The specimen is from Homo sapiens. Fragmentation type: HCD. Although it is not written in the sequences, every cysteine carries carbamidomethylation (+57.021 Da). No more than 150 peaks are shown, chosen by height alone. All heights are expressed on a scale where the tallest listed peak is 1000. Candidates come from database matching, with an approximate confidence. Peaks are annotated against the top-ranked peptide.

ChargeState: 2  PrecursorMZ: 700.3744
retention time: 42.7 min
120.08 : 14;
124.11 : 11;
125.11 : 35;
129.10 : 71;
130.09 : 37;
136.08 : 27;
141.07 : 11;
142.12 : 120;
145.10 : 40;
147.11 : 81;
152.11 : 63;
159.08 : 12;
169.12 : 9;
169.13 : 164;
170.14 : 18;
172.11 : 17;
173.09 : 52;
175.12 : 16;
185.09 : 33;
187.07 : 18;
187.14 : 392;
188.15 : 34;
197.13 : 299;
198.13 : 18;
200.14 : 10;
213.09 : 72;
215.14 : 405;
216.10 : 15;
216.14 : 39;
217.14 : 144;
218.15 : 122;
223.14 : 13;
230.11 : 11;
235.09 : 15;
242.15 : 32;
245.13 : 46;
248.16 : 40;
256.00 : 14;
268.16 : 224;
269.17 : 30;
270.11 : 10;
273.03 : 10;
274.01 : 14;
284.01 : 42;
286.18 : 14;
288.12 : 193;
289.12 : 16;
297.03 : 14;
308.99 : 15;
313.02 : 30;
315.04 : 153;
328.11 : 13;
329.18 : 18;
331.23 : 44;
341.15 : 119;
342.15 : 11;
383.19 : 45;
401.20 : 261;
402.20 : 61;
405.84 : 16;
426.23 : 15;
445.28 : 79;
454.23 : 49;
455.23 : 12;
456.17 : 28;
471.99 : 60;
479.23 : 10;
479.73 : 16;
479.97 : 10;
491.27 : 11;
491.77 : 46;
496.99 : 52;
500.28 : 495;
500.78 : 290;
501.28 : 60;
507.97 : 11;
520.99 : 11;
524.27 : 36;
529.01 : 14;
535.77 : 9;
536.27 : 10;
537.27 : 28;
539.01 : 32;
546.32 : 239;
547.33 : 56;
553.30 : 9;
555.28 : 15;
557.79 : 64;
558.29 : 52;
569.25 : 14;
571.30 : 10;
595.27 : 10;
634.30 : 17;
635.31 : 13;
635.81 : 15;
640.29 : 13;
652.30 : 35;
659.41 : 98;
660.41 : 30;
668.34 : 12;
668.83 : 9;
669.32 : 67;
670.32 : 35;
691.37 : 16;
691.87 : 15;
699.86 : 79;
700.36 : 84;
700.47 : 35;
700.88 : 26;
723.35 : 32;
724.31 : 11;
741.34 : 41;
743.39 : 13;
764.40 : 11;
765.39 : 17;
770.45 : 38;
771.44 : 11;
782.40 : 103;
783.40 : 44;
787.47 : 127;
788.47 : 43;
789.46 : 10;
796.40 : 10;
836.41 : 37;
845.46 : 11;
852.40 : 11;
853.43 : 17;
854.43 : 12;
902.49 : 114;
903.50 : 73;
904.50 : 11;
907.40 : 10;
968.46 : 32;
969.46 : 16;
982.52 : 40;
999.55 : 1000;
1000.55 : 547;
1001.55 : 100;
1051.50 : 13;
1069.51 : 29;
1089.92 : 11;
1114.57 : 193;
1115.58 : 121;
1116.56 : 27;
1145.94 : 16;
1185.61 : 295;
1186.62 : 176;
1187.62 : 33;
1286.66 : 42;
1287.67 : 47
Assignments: 147.11 = y1 | 218.15 = y2 | 331.23 = y3 | 445.28 = y4 | 546.32 = y5 | 659.41 = y6 | 787.47 = y7 | 902.49 = y8 | 999.55 = y9 | 500.28 = y9++ | 1114.57 = y10 | 557.79 = y10++ | 1185.61 = y11 | 1286.66 = y12 | 215.14 = b2 | 286.18 = b3 | 401.20 = b4 | 741.34 = b7 | 1069.51 = b10 | 129.10 = y1-H2O | 130.09 = y1-NH3 | 200.14 = y2-H2O | 770.45 = y7-NH3 | 982.52 = y9-NH3 | 491.27 = y9-H2O++ | 491.77 = y9-NH3++ | 635.31 = y12-NH3++ | 197.13 = b2-H2O | 268.16 = b3-H2O | 383.19 = b4-H2O | 595.27 = b6-H2O | 724.31 = b7-NH3 | 836.41 = b8-H2O | 1051.50 = b10-H2O | 187.14 = a2 | 691.37 = prec-H2O++ | 145.10 = TA-CO internal | 159.08 = AD-CO internal | 173.09 = TA internal | 185.09 = DP-CO internal | 187.07 = AD internal | 213.09 = DP internal | 216.10 = TN internal | 242.15 = QI internal | 270.11 = TAD-H2O internal | 288.12 = TAD internal | 329.18 = ITN internal | 341.15 = PDQ internal | 454.23 = PDQI internal | 456.17 = DPDQ internal | 555.28 = PDQIT internal | 669.32 = PDQITN internal | 188.15 = a2 M+1 | 198.13 = b2-H2O M+1 | 216.14 = b2 M+1 | 269.17 = b3-H2O M+1 | 289.12 = TAD internal M+1 | 342.15 = PDQ internal M+1 | 402.20 = b4 M+1 | 455.23 = PDQI internal M+1 | 500.78 = y9++ M+1 | 501.28 = y9++ M+2 | 547.33 = y5 M+1 | 558.29 = y10++ M+1 | 635.81 = y12-NH3++ M+1 | 660.41 = y6 M+1 | 670.32 = PDQITN internal M+1 | 788.47 = y7 M+1 | 789.46 = y7 M+2 | 903.50 = y8 M+1 | 904.50 = y8 M+2 | 1000.55 = y9 M+1 | 1001.55 = y9 M+2 | 1115.58 = y10 M+1 | 1186.62 = y11 M+1 | 1187.62 = y11 M+2 | 1287.67 = y12 M+1
Plausible peptides: {"LTADPDQITNIAK": "99%"}
Modified residues: none
Calculated monoisotopic mass: 1398.7355 Da
Mass error: -0.9 ppm
Intensity explained: 78%
Taxon: Homo sapiens
Observed mass: 1398.734 Da
Order not shown by the fragments: none